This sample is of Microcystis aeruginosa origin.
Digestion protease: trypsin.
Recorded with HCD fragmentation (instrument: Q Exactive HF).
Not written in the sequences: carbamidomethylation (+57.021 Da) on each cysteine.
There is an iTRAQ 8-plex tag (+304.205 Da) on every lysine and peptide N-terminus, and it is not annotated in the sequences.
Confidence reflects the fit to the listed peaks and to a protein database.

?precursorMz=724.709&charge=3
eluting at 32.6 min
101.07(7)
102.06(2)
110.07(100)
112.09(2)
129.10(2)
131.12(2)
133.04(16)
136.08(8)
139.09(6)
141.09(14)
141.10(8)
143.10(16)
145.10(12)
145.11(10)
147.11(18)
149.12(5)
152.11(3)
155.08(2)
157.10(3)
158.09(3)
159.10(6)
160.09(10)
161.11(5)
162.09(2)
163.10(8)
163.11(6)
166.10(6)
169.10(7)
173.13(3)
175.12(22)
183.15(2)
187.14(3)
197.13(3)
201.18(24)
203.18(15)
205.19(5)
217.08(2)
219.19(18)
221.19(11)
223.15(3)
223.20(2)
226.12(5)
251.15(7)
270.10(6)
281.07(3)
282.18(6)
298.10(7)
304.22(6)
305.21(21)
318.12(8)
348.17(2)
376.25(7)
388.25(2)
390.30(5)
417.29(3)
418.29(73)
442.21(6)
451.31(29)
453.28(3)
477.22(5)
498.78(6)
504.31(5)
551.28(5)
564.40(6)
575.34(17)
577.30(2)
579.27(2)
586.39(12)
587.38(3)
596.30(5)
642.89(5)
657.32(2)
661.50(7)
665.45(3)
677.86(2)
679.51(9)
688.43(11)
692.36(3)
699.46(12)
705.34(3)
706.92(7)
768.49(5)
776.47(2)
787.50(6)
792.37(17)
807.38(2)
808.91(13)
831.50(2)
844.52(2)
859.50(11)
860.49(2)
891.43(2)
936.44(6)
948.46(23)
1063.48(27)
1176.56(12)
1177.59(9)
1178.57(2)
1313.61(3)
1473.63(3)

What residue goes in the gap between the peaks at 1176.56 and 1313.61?
The residue matching the gap of 137.05 is histidine (H), residue mass 137.06.

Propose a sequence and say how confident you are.
IPALCHLDGVSEVAACR
Estimated probability: 99%
Also possible: none found

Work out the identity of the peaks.
110.07 (immonium H) | 418.29 (b1) | 1063.48 (y10) | 948.46 (y9) | 175.12 (y1) | 792.37 (y7) | 133.04 (immonium C(cam)) | 1176.56 (y11) | 699.46 (b4) | 586.39 (b3) | 859.50 (b5) | 318.12 (y2-17) | 442.21 (internal PALC) | 282.18 (internal PAL) | 498.78 (b6(2+)) | 477.22 (y4) | 390.30 (a1) | 705.34 (y6) | 1313.61 (y12) | 692.36 (internal PALCHL) | 1473.63 (y13) | 158.09 (y1-17) | 579.27 (internal PALCH) | 102.06 (immonium E) | 112.09 (immonium R-17) | 891.43 (y8) | 657.32 (y12(2+)) | 831.50 (a5)

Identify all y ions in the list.
y1, y4, y6, y7, y8, y9, y10, y11, y12 and y13.

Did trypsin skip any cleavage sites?
None present.

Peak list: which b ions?
b1, b3, b4, b5 and b6.